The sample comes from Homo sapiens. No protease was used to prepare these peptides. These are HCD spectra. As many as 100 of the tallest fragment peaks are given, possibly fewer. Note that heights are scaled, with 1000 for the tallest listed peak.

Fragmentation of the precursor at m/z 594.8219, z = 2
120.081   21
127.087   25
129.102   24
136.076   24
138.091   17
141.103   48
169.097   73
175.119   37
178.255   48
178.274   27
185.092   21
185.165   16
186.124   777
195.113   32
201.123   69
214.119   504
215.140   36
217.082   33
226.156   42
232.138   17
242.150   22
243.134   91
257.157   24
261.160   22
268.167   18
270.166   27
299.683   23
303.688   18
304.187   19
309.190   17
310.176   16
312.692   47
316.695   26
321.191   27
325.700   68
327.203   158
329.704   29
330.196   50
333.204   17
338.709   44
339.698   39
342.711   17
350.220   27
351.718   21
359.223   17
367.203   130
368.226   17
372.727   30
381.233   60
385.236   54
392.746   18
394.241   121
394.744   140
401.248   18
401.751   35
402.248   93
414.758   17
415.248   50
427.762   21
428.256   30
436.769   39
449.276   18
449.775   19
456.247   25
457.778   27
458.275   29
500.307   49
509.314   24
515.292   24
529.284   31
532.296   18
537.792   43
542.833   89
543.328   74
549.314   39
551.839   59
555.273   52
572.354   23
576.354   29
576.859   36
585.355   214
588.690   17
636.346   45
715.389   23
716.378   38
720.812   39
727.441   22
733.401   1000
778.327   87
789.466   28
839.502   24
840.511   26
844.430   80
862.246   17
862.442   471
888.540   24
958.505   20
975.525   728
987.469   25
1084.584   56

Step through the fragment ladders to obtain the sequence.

With m/z 594.8219 and charge 2+, the precursor has a neutral mass of 1187.629 Da.

y ladder as read from the C-terminus, with water plus a proton (19.018) as the base:
y1 175.119: +156.101 = R
y2 232.138: +57.019 = G
y4 402.248: +170.110 = a gap that fits A + V, or G + L/I (order open)
y5 549.314: +147.066 = F
y6 636.346: +87.032 = S
y7 733.401: +97.055 = P
y8 862.442: +129.041 = E
y9 975.525: +113.083 = L/I
Remainder from the last y ion to MH+: 213.11 = a gap that fits G + R, or N + V (order open)

b-ion ladder, read starting at the N-terminus, from a single proton (1.007):
b2 214.119: +213.112 = a gap that fits G + R, or N + V (order open)
b3 327.203: +113.084 = L/I
b4 456.247: +129.044 = E

Reading, N- to C-terminus: [213.112 Da]LEPSF[170.110 Da]GR (unresolved stretches are given as masses). Leu and Ile weigh the same, so both are written L.

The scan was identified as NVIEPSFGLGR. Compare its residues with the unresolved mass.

NV accounts for the 213.112 gap (calc. 213.111).
GL accounts for the 170.110 gap (calc. 170.106).
The peptide's calculated mass is 1187.630 Da.

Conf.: 0.98
Peak assignments:
733.401 y7
186.124 a2
975.525 y9
214.119 b2
862.442 y8
327.203 b3
367.203 y7^2
402.248 y4
243.134 int IE
636.346 y6
549.314 y5
716.378 y7-NH3
175.119 y1
215.140 int IE-CO
529.284 y10-NH3^2
456.247 b4
715.389 y7-H2O
185.092 int PS
120.081 Imm-F
958.505 y9-NH3
232.138 y2
309.190 b3-H2O
310.176 b3-NH3